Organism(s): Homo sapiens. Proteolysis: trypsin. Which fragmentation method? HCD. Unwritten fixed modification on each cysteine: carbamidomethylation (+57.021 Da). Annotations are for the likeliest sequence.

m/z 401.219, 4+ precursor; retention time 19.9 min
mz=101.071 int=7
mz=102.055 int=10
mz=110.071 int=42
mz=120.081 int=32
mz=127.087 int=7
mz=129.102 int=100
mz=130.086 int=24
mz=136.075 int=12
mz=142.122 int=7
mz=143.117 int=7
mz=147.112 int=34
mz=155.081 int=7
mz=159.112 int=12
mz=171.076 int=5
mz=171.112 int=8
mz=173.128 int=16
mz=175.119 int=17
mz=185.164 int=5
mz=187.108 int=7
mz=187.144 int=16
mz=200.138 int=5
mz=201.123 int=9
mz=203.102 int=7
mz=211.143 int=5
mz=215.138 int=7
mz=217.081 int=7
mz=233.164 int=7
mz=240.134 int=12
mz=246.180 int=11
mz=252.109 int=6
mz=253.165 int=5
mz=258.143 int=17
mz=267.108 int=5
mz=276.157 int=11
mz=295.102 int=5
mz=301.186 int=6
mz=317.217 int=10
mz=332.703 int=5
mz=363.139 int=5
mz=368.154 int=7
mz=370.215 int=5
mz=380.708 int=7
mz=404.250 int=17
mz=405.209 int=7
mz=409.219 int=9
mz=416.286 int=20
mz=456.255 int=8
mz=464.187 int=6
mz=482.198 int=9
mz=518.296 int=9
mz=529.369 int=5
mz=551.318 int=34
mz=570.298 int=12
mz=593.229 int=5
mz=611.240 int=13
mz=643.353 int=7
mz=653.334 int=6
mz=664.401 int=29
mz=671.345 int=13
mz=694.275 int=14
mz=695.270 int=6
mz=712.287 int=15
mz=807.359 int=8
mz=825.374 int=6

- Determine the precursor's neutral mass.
  1600.847 Da; that is (m/z − 1.00728) times 4.

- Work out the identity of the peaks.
  m/z 102.06: immonium E
m/z 110.07: immonium H
m/z 120.08: immonium F
m/z 129.10: y1-H2O
m/z 130.09: y1-NH3
m/z 147.11: y1
m/z 187.14: a2
m/z 215.14: b2
m/z 258.14: y2-H2O
m/z 276.16: y2
m/z 332.70: y5^2
m/z 368.15: TEH internal
m/z 404.25: y3
m/z 405.21: FKE internal
m/z 482.20: TEHN internal
m/z 518.30: LFKE internal
m/z 551.32: y4
m/z 664.40: y5
m/z 807.36: b7-H2O
m/z 825.37: b7

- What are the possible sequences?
  LTEHNETILFKEK 99%

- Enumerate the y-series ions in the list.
  y1, y2, y3, y4 and y5.

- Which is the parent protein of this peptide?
  Supervillin (SVIL, O95425), residues 1666 to 1678.

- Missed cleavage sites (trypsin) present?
  Yes: after K11 (1 in all).

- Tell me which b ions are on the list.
  b2 and b7.